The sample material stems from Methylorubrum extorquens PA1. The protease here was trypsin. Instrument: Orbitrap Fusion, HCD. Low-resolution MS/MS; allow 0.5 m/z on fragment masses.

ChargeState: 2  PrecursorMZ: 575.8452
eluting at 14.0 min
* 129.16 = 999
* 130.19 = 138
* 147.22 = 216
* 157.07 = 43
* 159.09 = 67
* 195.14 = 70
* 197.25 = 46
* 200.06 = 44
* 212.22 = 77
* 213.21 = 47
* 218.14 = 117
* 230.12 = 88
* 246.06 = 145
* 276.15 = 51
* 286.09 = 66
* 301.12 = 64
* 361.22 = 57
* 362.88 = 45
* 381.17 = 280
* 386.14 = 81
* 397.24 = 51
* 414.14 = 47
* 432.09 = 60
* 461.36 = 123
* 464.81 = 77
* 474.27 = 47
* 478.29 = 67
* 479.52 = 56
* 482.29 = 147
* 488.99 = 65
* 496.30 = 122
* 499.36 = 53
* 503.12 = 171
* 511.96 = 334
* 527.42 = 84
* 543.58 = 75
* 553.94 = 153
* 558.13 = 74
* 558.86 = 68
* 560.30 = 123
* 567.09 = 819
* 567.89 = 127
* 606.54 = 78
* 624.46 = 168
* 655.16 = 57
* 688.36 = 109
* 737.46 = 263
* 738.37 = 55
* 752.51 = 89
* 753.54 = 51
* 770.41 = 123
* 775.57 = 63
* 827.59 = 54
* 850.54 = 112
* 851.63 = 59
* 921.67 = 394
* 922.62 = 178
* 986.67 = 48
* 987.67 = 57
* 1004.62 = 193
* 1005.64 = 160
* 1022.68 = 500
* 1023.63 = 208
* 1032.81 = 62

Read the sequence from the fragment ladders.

The precursor ion at m/z 575.8452 carries charge 2+, so its neutral mass is 1149.676 Da.

y ladder as read from the C-terminus, with water plus a proton (19.018) as the base:
y1 147.22: +128.20 = K/Q
y2 218.14: +70.92 = A
y3 381.17: +163.03 = Y
y4 496.30: +115.13 = D
y5 624.46: +128.16 = K/Q
y6 737.46: +113.00 = L/I
y7 850.54: +113.08 = L/I
y8 921.67: +71.13 = A
y9 1022.68: +101.01 = T
Delta (MH+ - last y): 128.00 = K/Q

b ladder as read from the N-terminus, with a proton (1.007) as the base:
b2 230.12: +229.11 = a mass that would fit D + N, or K/Q + T
b3 301.12: +71.00 = A
b4 414.14: +113.02 = L/I
b5 527.42: +113.28 = L/I
b7 770.41: +242.99 = a mass that would fit D + K/Q, or E + N, or G + W, or R + S
b9 1004.62: +234.21 = a mass that would fit A + Y, or F + S, or H + P, or M(+15.99) + S
Step from the last b ion to MH+ less water: 128.05 = K/Q

The match is KTALIKDYAK (calculated mass 1149.676 Da). Note that the steps do not separate L from I or K from Q.

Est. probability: 0.99
Marked peaks:
147.22 y1
218.14 y2
381.17 y3
496.30 y4
624.46 y5
737.46 y6
850.54 y7
921.67 y8
461.36 y8(2+)
1022.68 y9
511.96 y9(2+)
230.12 b2
301.12 b3
414.14 b4
527.42 b5
770.41 b7
1004.62 b9
129.16 y1-H2O
478.29 y4-H2O
212.22 b2-H2O
397.24 b4-NH3
752.51 b7-H2O
986.67 b9-H2O
987.67 b9-NH3
499.36 a5
386.14 a4 or b7(2+)
503.12 b9(2+) or y9-H2O(2+)
567.09 parent-H2O(2+)
738.37 y6 isotope
851.63 y7 isotope
922.62 y8 isotope
1023.63 y9 isotope